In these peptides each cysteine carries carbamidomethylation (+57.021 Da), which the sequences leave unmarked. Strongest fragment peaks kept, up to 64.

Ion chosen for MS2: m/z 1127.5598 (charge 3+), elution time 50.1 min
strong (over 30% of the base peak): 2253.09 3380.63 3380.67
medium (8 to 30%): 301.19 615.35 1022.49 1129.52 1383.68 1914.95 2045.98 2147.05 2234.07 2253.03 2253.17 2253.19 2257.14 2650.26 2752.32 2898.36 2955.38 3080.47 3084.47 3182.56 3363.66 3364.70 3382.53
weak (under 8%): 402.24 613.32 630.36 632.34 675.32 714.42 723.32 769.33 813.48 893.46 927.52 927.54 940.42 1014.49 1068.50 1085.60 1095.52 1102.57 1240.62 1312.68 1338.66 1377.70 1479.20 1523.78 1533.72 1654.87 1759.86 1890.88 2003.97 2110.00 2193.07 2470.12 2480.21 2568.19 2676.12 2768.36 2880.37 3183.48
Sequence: VVVQGFTGNEGTFHASQMIEYGTNVVGGVTPGK - confident
Modifications: none | Mass error: +2.0 ppm | Explained intensity: 40% | Source protein: Succinate--CoA ligase [ADP-forming] subunit alpha (sucD, A0A3M7LBH3) | Position in protein: 11-43 | Organism: Chryseobacterium nematophagum | Measured neutral mass: 3379.658 Da
Peaks accounted for:
ion	m/z
y3	301.19
y4	402.24
y7	615.35
b6	630.36
y8	714.42
y9	813.48
y10	927.52
b10-NH3	1014.49
y12	1085.60
y14	1377.70
b26++	1383.68
y30-NH3++	1533.72
b17	1759.86
b18	1890.88
b19	2003.97
b24	2568.19
y26	2650.26
b28	2880.37
y28	2898.36
y29	2955.38
b30	3080.47
y31	3182.56
p	3380.67

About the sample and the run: The sample was sourced from Chryseobacterium nematophagum. Recorded for this sample: material: culture supernatant (secreted proteins); time: overnight culture; extract: TCA precipitation. Proteins were cut into peptides with trypsin. The experiment used timsTOF HT as its mass spectrometer.